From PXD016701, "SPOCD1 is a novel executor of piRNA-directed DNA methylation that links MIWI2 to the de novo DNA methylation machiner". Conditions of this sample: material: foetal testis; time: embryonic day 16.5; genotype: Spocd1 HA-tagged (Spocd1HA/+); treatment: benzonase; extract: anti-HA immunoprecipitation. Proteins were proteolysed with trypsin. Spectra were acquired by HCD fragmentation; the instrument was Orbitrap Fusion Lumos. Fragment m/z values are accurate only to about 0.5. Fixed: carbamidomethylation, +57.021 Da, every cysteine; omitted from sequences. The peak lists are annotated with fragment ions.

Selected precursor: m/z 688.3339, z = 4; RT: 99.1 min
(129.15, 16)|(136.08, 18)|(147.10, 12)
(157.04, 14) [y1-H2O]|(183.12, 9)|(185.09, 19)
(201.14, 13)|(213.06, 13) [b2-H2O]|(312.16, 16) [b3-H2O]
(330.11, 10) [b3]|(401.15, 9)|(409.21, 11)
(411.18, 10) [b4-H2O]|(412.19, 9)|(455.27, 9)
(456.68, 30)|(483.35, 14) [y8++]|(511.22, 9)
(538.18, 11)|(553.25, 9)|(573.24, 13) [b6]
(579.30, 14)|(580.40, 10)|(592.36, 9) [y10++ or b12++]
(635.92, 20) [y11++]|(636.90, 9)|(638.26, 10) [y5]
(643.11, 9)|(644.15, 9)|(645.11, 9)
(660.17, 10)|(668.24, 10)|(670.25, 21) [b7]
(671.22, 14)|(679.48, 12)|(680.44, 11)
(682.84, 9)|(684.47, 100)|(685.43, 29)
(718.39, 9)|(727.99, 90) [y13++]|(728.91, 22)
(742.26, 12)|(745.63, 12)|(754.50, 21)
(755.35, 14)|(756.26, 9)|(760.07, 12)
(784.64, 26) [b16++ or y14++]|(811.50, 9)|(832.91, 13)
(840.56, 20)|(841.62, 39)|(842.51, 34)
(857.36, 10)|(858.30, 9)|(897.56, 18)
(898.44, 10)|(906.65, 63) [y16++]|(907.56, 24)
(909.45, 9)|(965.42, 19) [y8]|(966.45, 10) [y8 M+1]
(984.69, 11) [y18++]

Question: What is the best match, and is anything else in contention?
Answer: ETVVSGPLGVEDISPSMSPDDKSFTR
Reliability: confident
Other contenders: n/a